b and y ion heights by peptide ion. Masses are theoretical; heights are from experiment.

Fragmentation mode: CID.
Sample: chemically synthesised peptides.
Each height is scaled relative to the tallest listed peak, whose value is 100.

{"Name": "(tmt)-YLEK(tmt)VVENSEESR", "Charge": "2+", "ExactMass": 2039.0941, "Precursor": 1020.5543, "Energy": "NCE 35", "mz": [391.194, 393.234, 425.680, 475.215, 506.318, 520.236, 595.881, 607.268, 635.360, 660.402, 703.378, 717.424, 721.311, 760.940, 767.899, 824.441, 825.461, 850.354, 889.982, 933.498, 949.422, 992.618, 1048.491, 1091.687, 1190.755, 1319.797, 1405.748, 1433.840, 1520.872, 1534.791, 1647.875, 1649.915, 1778.958, 1865.990], "ab": [17, 37, 1, 1, 28, 10, 16, 24, 52, 24, 76, 25, 100, 12, 19, 51, 48, 51, 32, 77, 78, 91, 53, 71, 68, 94, 53, 23, 6, 29, 30, 32, 58, 32], "ann": ["y3+", "b1+", "y7++", "y8++", "b2+", "y4+", "b6++", "y5+", "b3+", "b7++", "y10++", "b8++", "y6+", "b9++", "y11++", "y12++", "b10++", "y7+", "b11++", "b12++", "y8+", "b4+", "y9+", "b5+", "b6+", "b7+", "y10+", "b8+", "b9+", "y11+", "y12+", "b10+", "b11+", "b12+"]}

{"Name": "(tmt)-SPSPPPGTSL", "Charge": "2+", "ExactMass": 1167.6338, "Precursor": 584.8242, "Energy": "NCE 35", "mz": [219.134, 317.202, 320.182, 474.256, 501.287, 598.340, 668.361, 695.393, 849.467, 852.446, 950.514], "ab": [8, 5, 2, 13, 100, 1, 83, 3, 5, 5, 21], "ann": ["y2+", "b1+", "y3+", "y5+", "b3+", "b4+", "y7+", "b5+", "b7+", "y9+", "b8+"]}

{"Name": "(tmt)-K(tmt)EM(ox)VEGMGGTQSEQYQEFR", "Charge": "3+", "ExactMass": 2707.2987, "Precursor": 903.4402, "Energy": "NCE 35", "mz": [322.187, 358.739, 435.709, 451.230, 500.230, 546.312, 574.823, 579.289, 587.428, 640.343, 668.854, 697.365, 715.321, 716.471, 742.352, 747.888, 780.841, 809.352, 811.918, 855.434, 863.506, 870.410, 873.873, 919.955, 983.984, 999.453, 1065.516, 1086.485, 1091.617, 1129.545, 1194.067, 1214.544, 1267.601, 1279.679, 1315.591, 1372.613, 1429.634, 1617.696], "ab": [10, 14, 5, 5, 5, 14, 10, 10, 10, 10, 10, 5, 10, 14, 19, 10, 5, 10, 14, 10, 10, 100, 14, 5, 10, 14, 10, 29, 5, 5, 24, 14, 5, 5, 5, 10, 14, 10], "ann": ["y2+", "b2++", "y6++", "y3+", "y7++", "b5++", "b6++", "y4+", "b1+", "b7++", "b8++", "b9++", "y12++", "b2+", "y5+", "b10++", "y13++", "y14++", "b11++", "b12++", "b3+", "y6+", "y15++", "b13++", "b14++", "y7+", "b15++", "y8+", "b5+", "b16++", "b17++", "y9+", "b18++", "b7+", "y10+", "y11+", "y12+", "y14+"]}

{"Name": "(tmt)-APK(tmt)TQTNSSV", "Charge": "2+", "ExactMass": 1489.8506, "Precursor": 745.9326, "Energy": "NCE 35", "mz": [301.207, 398.260, 406.193, 492.816, 507.241, 543.340, 547.306, 595.833, 600.361, 635.299, 643.877, 687.393, 736.347, 755.518, 856.566, 984.624, 1085.672, 1093.605, 1190.658, 1199.715], "ab": [33, 4, 4, 24, 2, 36, 1, 20, 86, 10, 75, 79, 62, 12, 5, 12, 3, 2, 100, 2], "ann": ["b1+", "b2+", "y4+", "b5++", "y5+", "b6++", "y8++", "y9++", "b7++", "y6+", "b8++", "b9++", "y7+", "b3+", "b4+", "b5+", "b6+", "y8+", "y9+", "b7+"]}

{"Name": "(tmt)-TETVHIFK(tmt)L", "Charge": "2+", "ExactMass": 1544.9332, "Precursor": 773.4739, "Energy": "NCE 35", "mz": [331.218, 399.221, 460.260, 489.360, 529.298, 561.308, 608.369, 636.428, 660.377, 707.927, 749.512, 797.435, 886.571, 910.520, 985.640, 1057.588, 1086.687, 1215.730], "ab": [3, 2, 9, 9, 3, 14, 1, 25, 23, 100, 15, 17, 26, 13, 6, 6, 9, 4], "ann": ["b1+", "b5++", "b2+", "y2+", "b7++", "b3+", "y8++", "y3+", "b4+", "b8++", "y4+", "b5+", "y5+", "b6+", "y6+", "b7+", "y7+", "y8+"]}

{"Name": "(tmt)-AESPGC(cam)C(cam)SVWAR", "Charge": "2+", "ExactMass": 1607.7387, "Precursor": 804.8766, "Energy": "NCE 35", "mz": [301.207, 430.250, 432.235, 517.282, 531.304, 546.739, 590.255, 618.336, 671.356, 778.366, 831.387, 938.397, 991.417, 995.419, 1078.449, 1092.471, 1177.518, 1179.503, 1308.546, 1363.597, 1434.634], "ab": [24, 64, 7, 52, 7, 2, 1, 8, 9, 10, 10, 5, 9, 12, 18, 100, 39, 88, 28, 13, 20], "ann": ["b1+", "b2+", "y3+", "b3+", "y4+", "y9++", "y10++", "y5+", "b5+", "y6+", "b6+", "y7+", "b7+", "y8+", "b8+", "y9+", "b9+", "y10+", "y11+", "b10+", "b11+"]}

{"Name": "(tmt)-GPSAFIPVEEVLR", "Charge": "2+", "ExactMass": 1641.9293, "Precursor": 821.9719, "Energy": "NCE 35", "mz": [287.192, 288.203, 387.271, 471.276, 516.314, 542.314, 586.837, 645.357, 678.880, 689.382, 744.425, 802.466, 841.478, 899.519, 954.562, 998.587, 1101.630, 1127.630, 1172.667, 1256.672, 1259.699, 1355.741, 1356.752, 1468.825], "ab": [9, 2, 10, 8, 20, 18, 2, 4, 2, 46, 4, 100, 55, 1, 17, 9, 25, 16, 7, 16, 3, 9, 27, 14], "ann": ["b1+", "y2+", "y3+", "b3+", "y4+", "b4+", "y10++", "y5+", "y12++", "b5+", "y6+", "b6+", "y7+", "b7+", "y8+", "b8+", "y9+", "b9+", "y10+", "b10+", "y11+", "b11+", "y12+", "b12+"]}

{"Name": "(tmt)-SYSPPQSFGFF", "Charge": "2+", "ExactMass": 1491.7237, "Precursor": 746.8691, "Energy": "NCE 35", "mz": [313.155, 370.176, 480.266, 517.245, 567.298, 604.277, 664.350, 732.335, 761.403, 889.462, 926.441, 976.494, 1013.473, 1123.562, 1180.584], "ab": [4, 7, 7, 4, 23, 7, 100, 1, 1, 11, 21, 7, 3, 21, 9], "ann": ["y2+", "y3+", "b2+", "y4+", "b3+", "y5+", "b4+", "y6+", "b5+", "b6+", "y8+", "b7+", "y9+", "b8+", "b9+"]}

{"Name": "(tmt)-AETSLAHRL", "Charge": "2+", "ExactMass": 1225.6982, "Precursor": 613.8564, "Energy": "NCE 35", "mz": [248.653, 288.203, 301.207, 348.711, 399.235, 425.262, 430.250, 463.756, 470.258, 496.299, 531.298, 548.309, 609.383, 618.330, 696.415, 731.414, 797.463, 802.451, 926.505, 939.510], "ab": [10, 5, 14, 2, 2, 13, 38, 3, 23, 14, 14, 100, 2, 8, 12, 25, 43, 63, 24, 16], "ann": ["y4++", "y2+", "b1+", "y6++", "y7++", "y3+", "b2+", "y8++", "b7++", "y4+", "b3+", "b8++", "y5+", "b4+", "y6+", "b5+", "y7+", "b6+", "y8+", "b7+"]}